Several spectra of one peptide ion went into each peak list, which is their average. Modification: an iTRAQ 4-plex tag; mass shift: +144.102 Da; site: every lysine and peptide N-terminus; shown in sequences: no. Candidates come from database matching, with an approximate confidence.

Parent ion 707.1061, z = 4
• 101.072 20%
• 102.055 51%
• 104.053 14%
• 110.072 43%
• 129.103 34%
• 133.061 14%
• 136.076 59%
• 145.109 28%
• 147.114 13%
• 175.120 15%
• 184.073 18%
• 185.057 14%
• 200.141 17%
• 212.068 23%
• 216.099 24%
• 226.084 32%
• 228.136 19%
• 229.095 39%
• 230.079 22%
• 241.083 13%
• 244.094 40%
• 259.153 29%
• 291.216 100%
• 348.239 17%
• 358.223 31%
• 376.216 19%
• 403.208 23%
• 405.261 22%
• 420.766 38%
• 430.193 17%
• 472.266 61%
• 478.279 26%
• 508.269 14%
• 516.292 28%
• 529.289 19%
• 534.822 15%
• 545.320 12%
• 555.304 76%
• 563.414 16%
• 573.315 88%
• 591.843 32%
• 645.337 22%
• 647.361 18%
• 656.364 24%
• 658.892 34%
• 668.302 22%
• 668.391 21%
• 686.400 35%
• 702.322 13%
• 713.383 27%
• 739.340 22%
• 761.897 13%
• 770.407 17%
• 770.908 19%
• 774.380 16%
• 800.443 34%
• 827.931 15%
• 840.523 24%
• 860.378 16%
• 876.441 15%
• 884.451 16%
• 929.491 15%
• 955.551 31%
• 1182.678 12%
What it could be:
* NVNTLNEENNNNENIDNYKK | 99%
Modified residues: only the fixed ones; Molecular formula: C109[13C]9H189N34[15N]3O43; Bonds covered: 17 of 19; Residues whose order the peaks leave open: N17-Y18
Matched peaks:
y1	291.216
y2	563.414
y4	840.523
y4(2+)	420.766
y5	955.551
y5(2+)	478.279
y6(2+)	534.822
y7	1182.678
y7(2+)	591.843
y8(2+)	656.364
y9(2+)	713.383
y10(2+)	770.407
y12(2+)	884.451
b1	259.153
b2	358.223
b3	472.266
b4	573.315
b5	686.400
b6	800.443
b7	929.491
y8-H2O(2+)	647.361
y10-NH3(2+)	761.897
b4-H2O	555.304
b5-H2O	668.391
a4	545.320
internal-LN-CO	200.141
internal-NT	216.099
internal-NE-H2O	226.084
internal-LN	228.136
internal-NN	229.095
internal-DN	230.079
internal-NE	244.094
immonium E	102.055
immonium Y	136.076
intact tag	145.109
y10(2+)+i	770.908

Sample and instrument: Organism: Plasmodium falciparum. Fragmentation: HCD.